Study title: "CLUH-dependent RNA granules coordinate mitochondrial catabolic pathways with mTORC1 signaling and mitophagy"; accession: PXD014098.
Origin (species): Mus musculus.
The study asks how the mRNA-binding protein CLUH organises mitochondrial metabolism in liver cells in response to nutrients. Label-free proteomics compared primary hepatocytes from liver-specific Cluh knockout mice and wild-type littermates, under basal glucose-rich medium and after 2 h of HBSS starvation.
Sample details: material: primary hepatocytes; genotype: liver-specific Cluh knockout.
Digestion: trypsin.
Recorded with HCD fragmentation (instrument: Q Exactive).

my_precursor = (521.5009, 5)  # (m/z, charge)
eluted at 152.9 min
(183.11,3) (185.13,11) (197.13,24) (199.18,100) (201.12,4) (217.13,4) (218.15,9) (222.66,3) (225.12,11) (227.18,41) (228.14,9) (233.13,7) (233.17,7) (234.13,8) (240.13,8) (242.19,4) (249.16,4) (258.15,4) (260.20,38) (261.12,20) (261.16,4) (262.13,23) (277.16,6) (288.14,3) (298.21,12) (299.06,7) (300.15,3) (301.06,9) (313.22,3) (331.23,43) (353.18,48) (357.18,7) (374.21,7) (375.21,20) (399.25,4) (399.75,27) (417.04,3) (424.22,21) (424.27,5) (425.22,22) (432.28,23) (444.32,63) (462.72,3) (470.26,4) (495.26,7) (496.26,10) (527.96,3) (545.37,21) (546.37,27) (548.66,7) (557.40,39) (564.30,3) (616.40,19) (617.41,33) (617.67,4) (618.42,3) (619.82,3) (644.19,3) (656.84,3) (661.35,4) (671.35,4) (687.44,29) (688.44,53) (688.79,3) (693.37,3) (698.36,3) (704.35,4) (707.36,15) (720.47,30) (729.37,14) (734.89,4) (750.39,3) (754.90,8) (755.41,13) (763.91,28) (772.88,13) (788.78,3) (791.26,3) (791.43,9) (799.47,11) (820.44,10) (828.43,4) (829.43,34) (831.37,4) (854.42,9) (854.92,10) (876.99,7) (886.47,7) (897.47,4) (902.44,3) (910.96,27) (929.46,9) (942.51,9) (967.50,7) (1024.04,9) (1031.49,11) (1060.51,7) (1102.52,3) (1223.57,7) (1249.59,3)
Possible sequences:
- LILGGLEKPEKKEDTTMYLLALK	fairly high
Chemical formula: C119H203N27O35S; Error: +1.0 ppm; Intensity explained: 33%; Protein: Microsomal triglyceride transfer protein large subunit (Mttp, O08601); Neutral mass: 2602.468 Da
Identified fragments:
260.20 → y2
331.23 → y3
444.32 → y4
222.66 → y4²⁺
557.40 → y5
720.47 → y6
755.41 → y20³⁺
227.18 → b2
876.99 → b16²⁺
942.51 → b17²⁺
1024.04 → b18²⁺
242.19 → y2-H2O
313.22 → y3-H2O
199.18 → a2
228.14 → int. LGG
298.21 → int. LLA
300.15 → int. GLE
357.18 → int. GGLE